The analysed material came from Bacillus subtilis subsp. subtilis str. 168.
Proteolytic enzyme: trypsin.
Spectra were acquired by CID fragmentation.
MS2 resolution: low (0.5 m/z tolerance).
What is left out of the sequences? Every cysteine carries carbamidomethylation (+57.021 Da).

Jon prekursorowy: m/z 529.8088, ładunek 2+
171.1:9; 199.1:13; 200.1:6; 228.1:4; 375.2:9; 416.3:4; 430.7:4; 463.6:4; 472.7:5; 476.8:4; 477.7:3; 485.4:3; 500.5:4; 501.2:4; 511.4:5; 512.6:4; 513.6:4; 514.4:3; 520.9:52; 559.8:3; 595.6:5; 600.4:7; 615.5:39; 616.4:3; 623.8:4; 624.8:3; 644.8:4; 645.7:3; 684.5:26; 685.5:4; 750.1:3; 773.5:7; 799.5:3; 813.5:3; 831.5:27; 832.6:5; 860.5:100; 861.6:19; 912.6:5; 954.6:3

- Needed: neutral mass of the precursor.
  1057.603 Da, which is the difference m/z − 1.00728 multiplied by 2.

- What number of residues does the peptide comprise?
  It contains 10 residues.

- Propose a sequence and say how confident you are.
  VVSGEDLVIK
Match probability: 0.99
Other candidates: -

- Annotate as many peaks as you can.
  171.1 = a2, 199.1 = b2, 520.9 = p-H2O²⁺, 773.5 = y7, 799.5 = b8, 860.5 = y8, 861.6 = y8 iso1, 912.6 = b9

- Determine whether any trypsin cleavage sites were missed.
  No missed sites.

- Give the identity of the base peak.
  That's y8 at m/z 860.5, in other words the last 8 residues (SGEDLVIK), charge 1+.